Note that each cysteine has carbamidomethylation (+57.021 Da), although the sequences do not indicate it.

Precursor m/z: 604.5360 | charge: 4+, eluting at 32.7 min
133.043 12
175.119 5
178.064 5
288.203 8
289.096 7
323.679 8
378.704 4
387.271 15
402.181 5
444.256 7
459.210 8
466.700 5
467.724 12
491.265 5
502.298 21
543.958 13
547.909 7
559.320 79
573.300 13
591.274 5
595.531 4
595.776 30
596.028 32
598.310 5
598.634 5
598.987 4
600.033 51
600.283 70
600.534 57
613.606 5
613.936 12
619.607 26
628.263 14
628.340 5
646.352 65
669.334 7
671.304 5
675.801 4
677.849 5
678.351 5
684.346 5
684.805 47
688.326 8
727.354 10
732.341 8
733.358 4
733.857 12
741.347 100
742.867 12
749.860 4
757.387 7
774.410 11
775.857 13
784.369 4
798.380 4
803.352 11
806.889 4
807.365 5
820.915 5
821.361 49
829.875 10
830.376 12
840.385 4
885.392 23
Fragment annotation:
175.119 y1
288.203 y2
387.271 y3
502.298 y4
559.320 y5
646.352 y6
323.679 y6(2+)
774.410 y7
467.724 y8(2+)
677.849 y12(2+)
806.889 y14(2+)
444.256 b4
573.300 b5
688.326 b6
803.352 b7
402.181 b7(2+)
466.700 b8(2+)
628.263 b11(2+)
684.805 b12(2+)
741.347 b13(2+)
821.361 b14(2+)
547.909 b14(3+)
885.392 b15(2+)
619.607 b16(3+)
628.340 y6-18
757.387 y7-17
378.704 y7-18(2+)
459.210 y8-17(2+)
669.334 y12-17(2+)
733.358 y13-18(2+)
733.857 y13-17(2+)
798.380 y14-17(2+)
671.304 b6-17
675.801 b12-18(2+)
732.341 b13-18(2+)
600.033 prec-18(4+)
600.283 prec-17(4+)
289.096 int(CQ)
133.043 immonium C(cam)
600.534 prec-17(4+)+i
678.351 y12(2+)+i
Interpretation: SRSIEDDEEGHLICQSGDVLR
Confidence: very strong, 99%
Precursor error: +0.7 ppm
Matched intensity: 80%
Backbone bonds with an ion: 16 of 20
Neutral mass: 2414.115 Da

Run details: Fragmentation was done with HCD. These are synthetic peptides, not a digest.